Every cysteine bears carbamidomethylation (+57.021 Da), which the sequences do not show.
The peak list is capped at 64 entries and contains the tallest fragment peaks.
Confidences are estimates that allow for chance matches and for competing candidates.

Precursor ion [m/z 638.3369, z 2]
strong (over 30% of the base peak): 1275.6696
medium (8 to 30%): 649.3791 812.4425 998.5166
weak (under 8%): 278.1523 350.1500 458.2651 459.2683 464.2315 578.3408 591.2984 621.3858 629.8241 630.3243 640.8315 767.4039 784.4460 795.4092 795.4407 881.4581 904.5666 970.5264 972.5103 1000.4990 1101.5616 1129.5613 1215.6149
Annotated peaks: 278.1523 is y2 +MK, 464.2315 is y3 +W, 578.3408 is b5, 649.3791 is b6 +A, 812.4425 is b7 +Y, 998.5166 is b8 +W, 1129.5613 is b9 +M, 795.4092 is b7-NH3, 621.3858 is a6, 784.4460 is a7, 970.5264 is a8, 1101.5616 is a9, 629.8241 is parent-NH3^2, 1275.6696 is parent, 630.3243 is parent-NH3^2 iso1
Proposed peptide: RPQPVAYWMK (prob. 0.99)
Modified residues: none
Calculated mass: 1274.6594 Da
Explained intensity: 92%
Bonds covered: 5 of 9
Protein match: DUF192 domain-containing protein (CCNA_01452, A0A0H3C7Z0)
Position in protein: 108-117
Precursor neutral mass: 1274.659 Da

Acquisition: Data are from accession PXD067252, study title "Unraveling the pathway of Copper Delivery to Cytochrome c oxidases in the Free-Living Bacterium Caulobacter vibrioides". The material is from Caulobacter vibrioides NA1000. Recorded for this sample: strain: NA1000; material: whole cells. Proteolysis was carried out with trypsin. Instrument | timsTOF Pro.